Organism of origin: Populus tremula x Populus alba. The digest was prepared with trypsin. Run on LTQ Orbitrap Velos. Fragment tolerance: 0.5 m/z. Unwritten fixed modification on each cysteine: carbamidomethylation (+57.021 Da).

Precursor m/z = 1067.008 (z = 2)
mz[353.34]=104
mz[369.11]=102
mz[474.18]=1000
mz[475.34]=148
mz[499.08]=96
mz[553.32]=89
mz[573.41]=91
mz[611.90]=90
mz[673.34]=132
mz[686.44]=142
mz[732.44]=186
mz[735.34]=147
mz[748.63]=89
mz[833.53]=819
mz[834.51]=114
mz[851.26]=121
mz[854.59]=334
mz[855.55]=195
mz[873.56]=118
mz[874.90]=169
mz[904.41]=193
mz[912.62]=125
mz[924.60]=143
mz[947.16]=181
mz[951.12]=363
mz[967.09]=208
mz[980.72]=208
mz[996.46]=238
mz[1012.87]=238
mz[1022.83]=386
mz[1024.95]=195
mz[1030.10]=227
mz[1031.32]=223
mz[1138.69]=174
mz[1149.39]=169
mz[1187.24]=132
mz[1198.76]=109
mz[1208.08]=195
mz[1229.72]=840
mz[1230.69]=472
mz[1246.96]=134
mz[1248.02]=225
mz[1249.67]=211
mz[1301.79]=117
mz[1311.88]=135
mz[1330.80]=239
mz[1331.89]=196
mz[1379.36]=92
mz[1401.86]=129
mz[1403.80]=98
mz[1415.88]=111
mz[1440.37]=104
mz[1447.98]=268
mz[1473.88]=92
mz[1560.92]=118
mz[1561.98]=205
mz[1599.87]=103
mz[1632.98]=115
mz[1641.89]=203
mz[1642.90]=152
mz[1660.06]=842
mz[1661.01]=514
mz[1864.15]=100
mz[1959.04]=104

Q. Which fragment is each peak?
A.
474.18  y4
573.41  y5
686.44  y6
833.53  y7
1229.72  y11
1330.80  y12
1401.86  y13
1561.98  y14
1632.98  y15
732.44  b6
904.41  b8
1560.92  b14
1660.06  b15
1959.04  b18
1022.83  y18-H2O++
369.11  b3-H2O
1641.89  b15-H2O
475.34  y4 M+1
834.51  y7 M+1
1230.69  y11 M+1
1331.89  y12 M+1
1642.90  b15-H2O M+1
1661.01  b15 M+1

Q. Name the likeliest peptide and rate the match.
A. AWENACATPEAVFLVPSDR (99%)

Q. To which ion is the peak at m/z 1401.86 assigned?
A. The ion observed at m/z 1401.86 is y13. It represents the last 13 residues (ATPEAVFLVPSDR), charge 1+.

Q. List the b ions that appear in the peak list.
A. b6, b8, b14, b15 and b18.

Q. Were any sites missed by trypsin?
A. None were missed.

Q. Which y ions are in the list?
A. y4, y5, y6, y7, y11, y12, y13, y14 and y15.